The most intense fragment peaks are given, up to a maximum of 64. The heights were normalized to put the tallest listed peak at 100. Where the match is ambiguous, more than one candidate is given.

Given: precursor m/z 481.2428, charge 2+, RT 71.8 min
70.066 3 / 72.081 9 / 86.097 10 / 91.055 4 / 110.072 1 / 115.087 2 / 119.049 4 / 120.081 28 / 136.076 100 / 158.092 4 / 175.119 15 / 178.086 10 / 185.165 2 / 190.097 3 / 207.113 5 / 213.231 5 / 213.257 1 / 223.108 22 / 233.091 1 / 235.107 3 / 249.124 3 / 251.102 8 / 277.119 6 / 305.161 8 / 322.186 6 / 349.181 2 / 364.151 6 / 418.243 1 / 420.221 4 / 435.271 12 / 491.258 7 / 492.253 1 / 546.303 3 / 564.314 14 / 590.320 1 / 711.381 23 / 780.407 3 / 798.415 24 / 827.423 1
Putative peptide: YSFEIFR (0.99)
Modifications: none; Chemical formula: C47H64N10O12; Calculated mass: 960.4705 Da; Explained intensity: 83%; Bonds covered: 6 of 6; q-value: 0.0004; From protein: DUF885 domain-containing protein (DPMN_139419, A0A9D4G8J4)
Assignments:
70.066 3 [?] / 72.081 9 [?] / 86.097 10 [imm. L/I] / 91.055 4 [?] / 110.072 1 [?] / 115.087 2 [?] / 119.049 4 [?] / 120.081 28 [imm. F] / 136.076 100 [imm. Y] / 158.092 4 [y1-NH3] / 175.119 15 [y1] / 178.086 10 [?] / 185.165 2 [?] / 190.097 3 [?] / 207.113 5 [int SF-CO] / 213.231 5 [?] / 213.257 1 [?] / 223.108 22 [a2] / 233.091 1 [b2-H2O] / 235.107 3 [int SF] / 249.124 3 [int FE-CO] / 251.102 8 [b2] / 277.119 6 [int FE] / 305.161 8 [y2-NH3] / 322.186 6 [y2] / 349.181 2 [?] / 364.151 6 [int SFE] / 418.243 1 [y3-NH3] / 420.221 4 [?] / 435.271 12 [y3] / 491.258 7 [?] / 492.253 1 [?] / 546.303 3 [y4-H2O] / 564.314 14 [y4] / 590.320 1 [?] / 711.381 23 [y5] / 780.407 3 [y6-H2O] / 798.415 24 [y6] / 827.423 1 [?]

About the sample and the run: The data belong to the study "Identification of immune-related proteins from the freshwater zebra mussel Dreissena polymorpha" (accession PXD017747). Sample organism: Dreissena polymorpha. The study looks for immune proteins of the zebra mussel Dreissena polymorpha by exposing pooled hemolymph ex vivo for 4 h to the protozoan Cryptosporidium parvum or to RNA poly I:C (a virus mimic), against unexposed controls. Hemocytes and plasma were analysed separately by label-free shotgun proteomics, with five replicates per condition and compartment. Protein cleavage by trypsin. The instrument used was Q Exactive HF.